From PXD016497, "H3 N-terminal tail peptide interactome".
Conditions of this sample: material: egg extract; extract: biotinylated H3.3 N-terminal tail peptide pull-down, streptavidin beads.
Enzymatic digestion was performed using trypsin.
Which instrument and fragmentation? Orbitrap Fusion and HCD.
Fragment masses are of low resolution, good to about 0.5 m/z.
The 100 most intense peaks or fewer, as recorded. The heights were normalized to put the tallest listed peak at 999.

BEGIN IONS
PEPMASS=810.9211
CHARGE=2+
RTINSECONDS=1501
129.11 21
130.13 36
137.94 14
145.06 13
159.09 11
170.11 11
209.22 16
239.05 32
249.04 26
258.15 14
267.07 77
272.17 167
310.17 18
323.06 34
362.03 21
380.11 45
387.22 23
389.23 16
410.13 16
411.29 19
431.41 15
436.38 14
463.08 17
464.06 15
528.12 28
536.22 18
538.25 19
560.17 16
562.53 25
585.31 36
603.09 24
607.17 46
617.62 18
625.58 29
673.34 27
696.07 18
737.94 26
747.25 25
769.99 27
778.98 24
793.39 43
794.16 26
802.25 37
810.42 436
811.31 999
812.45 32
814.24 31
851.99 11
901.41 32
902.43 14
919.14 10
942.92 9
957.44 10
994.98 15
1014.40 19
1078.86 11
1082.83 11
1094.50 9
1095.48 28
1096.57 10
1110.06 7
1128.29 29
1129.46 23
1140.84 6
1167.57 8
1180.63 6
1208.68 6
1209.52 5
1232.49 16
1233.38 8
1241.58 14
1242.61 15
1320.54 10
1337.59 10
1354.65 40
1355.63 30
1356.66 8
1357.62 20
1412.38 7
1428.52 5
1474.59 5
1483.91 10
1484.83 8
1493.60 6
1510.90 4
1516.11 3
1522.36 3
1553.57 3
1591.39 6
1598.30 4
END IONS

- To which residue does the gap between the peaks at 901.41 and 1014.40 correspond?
  Subtraction gives 112.99, which matches the residue mass of leucine or isoleucine (L/I) (113.08).

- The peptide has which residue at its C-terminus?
  Lysine, symbol K.

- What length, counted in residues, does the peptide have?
  14 residues in total.

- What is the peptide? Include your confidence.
  HELLNLSSSNHLEK
Conf.: very high, 99%

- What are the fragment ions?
  - y3+ +LEK, 389.23
- y7+, 814.24
- y8+ +S, 901.41
- y9+ +L, 1014.40
- y11+ +LN, 1241.58
- y12+ +L, 1354.65
- b2+ +HE, 267.07
- b3+ +L, 380.11
- b5+ +LN, 607.17
- b10+, 1095.48
- b11+ +H, 1232.49
- b12++ +L, 673.34
- b13+ +E, 1474.59
- b13++, 737.94
- y1-H2O+, 129.11
- y2-H2O+, 258.15
- y12-NH3+, 1337.59
- b2-H2O+, 249.04
- b3-H2O+, 362.03
- a2+, 239.05
- y8+ 13C, 902.43
- b10+ 13C, 1096.57
- b11+ 13C, 1233.38
- y12+ 13C, 1355.63

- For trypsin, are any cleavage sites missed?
  No site was missed.

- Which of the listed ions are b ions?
  b2, b3, b5, b10, b11, b12 and b13.